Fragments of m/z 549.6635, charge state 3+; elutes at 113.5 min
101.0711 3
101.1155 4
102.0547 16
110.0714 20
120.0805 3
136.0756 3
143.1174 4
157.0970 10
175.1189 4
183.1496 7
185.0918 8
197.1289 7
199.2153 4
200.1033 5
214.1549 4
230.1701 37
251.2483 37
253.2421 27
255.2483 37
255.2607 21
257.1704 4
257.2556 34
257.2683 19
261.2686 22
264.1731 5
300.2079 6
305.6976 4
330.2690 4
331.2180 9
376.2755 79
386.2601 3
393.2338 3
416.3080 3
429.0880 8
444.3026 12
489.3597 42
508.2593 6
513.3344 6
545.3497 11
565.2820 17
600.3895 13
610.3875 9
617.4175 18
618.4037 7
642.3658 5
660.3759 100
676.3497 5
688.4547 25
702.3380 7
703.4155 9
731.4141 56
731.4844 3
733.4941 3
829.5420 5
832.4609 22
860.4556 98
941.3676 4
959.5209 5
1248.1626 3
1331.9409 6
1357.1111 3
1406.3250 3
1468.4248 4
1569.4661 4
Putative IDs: {"[TMT6plex]-TLTDAEVAQLK[TMT6plex]": "firm, 99%"}
Modified residues: a TMT 6/10/11-plex tag on the N-terminus and a TMT 6/10/11-plex tag on K11
Mass error: +1.8 ppm
Intensity explained: 58%
Cleavages seen: 10 of 10
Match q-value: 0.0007
Protein: L-lactate dehydrogenase (A0A3Q2GQM8)
Residues: 308-318
Organism: Cyprinodon variegatus
Neutral mass: 1645.969 Da
Peptide ends: one end was not made by the enzyme
Residues the ladder does not order: none
Assignments:
y1+: 376.2755
y2+: 489.3597
y3+: 617.4175
y4+: 688.4547
b1+: 331.2180
b2+: 444.3026
b3+: 545.3497
b4+: 660.3759
b5+: 731.4141
b6+: 860.4556
b7+: 959.5209
y3-NH3+: 600.3895
b4-H2O+: 642.3658
a2+: 416.3080
a5+: 703.4155
a6+: 832.4609
internal-AQ: 200.1033
imm(Q): 101.0711
imm(E): 102.0547
tag ion: 230.1701

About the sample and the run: In terms of species, the sample is from Cyprinodon variegatus. Liver proteins extracted in urea/thiourea/CHAPS by sonication, acetone precipitated, trypsin digested, TMT10-plex labelled, pooled, high-pH reversed-phase fractionated into 8 fractions; nanoLC (EASY-nLC) ESI-MS/MS on LTQ Orbitrap Elite. Sample conditions: run type: fraction series; material: liver; sex: male; TMT mix: 5 ethinyl estradiol 100 ng/L pools and 5 solvent control (DMSO) pools; time: 7 days exposure. The digesting enzyme was trypsin. Instrument used: LTQ Orbitrap Elite.